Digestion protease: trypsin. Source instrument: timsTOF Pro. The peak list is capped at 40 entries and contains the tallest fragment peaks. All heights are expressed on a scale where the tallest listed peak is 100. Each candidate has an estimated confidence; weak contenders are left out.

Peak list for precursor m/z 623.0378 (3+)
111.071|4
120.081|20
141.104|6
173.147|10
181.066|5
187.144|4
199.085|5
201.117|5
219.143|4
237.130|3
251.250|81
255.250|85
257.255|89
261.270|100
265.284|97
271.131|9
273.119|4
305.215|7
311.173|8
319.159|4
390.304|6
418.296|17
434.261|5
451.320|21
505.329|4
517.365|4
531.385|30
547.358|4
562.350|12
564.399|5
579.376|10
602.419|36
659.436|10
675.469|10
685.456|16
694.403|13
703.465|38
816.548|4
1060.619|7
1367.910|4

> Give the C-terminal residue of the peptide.
Lysine, K.

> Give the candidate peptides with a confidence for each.
1) [TMTpro]-ILATIEDLDQK[TMTpro] 99%

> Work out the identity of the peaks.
[(305.215, "intact tag"), (390.304, "a1"), (418.296, "b1"), (451.320, "y1"), (531.385, "b2"), (562.350, "y2-NH3"), (579.376, "y2"), (602.419, "b3"), (675.469, "a4"), (685.456, "b4-H2O"), (694.403, "y3"), (703.465, "b4"), (816.548, "b5"), (1060.619, "b7")]

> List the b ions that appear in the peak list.
b1, b2, b3, b4, b5 and b7.

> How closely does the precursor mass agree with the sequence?
The calculated m/z equals 623.0393; accordingly, the error equals -2.3 ppm.

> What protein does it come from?
Structural maintenance of chromosomes protein (Smc2, A0A9J7JAN7), residues 1015 to 1025 (shared; other genes: 1).